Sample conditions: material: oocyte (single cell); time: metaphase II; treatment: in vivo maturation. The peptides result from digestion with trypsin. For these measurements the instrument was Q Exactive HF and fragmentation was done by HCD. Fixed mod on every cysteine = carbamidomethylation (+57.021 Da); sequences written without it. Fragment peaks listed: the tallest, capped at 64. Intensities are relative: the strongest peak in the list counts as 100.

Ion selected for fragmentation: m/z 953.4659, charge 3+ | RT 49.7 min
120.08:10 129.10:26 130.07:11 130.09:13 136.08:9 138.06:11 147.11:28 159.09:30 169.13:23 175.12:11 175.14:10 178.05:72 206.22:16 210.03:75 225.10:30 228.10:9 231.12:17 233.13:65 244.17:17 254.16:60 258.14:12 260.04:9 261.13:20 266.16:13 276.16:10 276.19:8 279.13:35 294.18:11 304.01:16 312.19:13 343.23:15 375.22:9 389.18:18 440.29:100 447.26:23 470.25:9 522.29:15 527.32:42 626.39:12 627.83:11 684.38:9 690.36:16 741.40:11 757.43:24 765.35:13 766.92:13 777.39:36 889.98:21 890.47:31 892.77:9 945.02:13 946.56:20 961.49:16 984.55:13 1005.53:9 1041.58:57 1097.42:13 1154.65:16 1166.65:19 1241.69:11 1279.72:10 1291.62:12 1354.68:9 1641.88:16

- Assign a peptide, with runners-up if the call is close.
  M(+15.99)IQDTEDHKVASMDSIGNLMVSPPVK
ID confidence: 0.99

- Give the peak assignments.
  y_4 = 440.29, a_2 = 233.13, y_10 = 1041.58, y_5 = 527.32, y_1 = 147.11, y_1-H2O = 129.10, y_7 = 757.43, b_2 = 261.13, b_3 = 389.18, y_11 = 1154.65, y_3 = 343.23, y_1-NH3 = 130.09, y_9 = 984.55, internal VAS = 258.14, y_6 = 626.39, internal PPV = 294.18, y_12 = 1241.69, y_19²⁺ = 1005.53

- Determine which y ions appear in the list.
  y1, y3, y4, y5, y6, y7, y9, y10, y11, y12 and y19.

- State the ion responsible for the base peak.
  What appears at m/z 440.29 is y_4, namely the last 4 residues (PPVK), charge 1+.

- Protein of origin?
  Inactive protein-arginine deiminase type-6 (PADI6, Q6TGC4), residues 401 to 426.